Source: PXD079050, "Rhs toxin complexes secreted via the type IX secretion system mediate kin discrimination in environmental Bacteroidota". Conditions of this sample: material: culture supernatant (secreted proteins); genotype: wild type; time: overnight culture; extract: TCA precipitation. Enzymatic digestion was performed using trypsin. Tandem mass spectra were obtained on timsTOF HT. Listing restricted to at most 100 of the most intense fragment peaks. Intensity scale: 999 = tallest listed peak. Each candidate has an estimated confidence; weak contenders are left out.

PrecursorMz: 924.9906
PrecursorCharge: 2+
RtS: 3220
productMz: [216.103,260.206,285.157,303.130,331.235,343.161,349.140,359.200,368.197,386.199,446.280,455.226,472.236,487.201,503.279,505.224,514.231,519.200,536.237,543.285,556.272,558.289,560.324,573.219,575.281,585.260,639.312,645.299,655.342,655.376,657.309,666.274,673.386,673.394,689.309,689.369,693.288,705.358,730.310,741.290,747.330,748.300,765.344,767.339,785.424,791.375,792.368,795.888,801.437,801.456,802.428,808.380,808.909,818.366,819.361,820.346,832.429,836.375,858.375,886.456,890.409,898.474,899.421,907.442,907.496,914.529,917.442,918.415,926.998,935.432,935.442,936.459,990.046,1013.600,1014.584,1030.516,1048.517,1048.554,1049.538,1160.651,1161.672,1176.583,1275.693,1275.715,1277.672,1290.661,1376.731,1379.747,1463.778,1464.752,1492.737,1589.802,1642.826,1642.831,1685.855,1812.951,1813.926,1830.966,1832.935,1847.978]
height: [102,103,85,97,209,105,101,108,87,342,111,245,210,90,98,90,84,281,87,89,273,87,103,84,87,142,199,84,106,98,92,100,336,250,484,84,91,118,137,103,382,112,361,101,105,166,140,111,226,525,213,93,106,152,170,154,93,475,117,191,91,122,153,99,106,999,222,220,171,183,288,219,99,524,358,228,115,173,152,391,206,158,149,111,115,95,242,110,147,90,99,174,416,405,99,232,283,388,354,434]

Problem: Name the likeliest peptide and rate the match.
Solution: AVNTSTDFVIQLDNAIK (0.99)

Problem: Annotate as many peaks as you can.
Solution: 285.157 b3, 303.130 internal NTS, 331.235 y3, 343.161 internal LDN, 368.197 b4-H2O, 386.199 b4, 455.226 b5-H2O, 543.285 y5-NH3, 556.272 b6-H2O, 655.376 y6-H2O, 673.386 y6, 689.309 b7, 801.456 y7, 808.380 a8, 818.366 b8-H2O, 819.361 b8-NH3, 836.375 b8, 914.529 y8, 917.442 b9-H2O, 918.415 b9-NH3, 935.442 b9, 1013.600 y9, 1030.516 b10-H2O, 1048.517 b10, 1160.651 y10, 1176.583 b11, 1275.693 y11, 1376.731 y12, 1463.778 y13, 1589.802 b15, 1685.855 b16-NH3

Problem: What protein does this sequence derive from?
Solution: T9SS C-terminal target domain-containing protein (D1631_00675, A0A3M7TED3), residues 618 to 634; it is shared, with other genes numbering 1.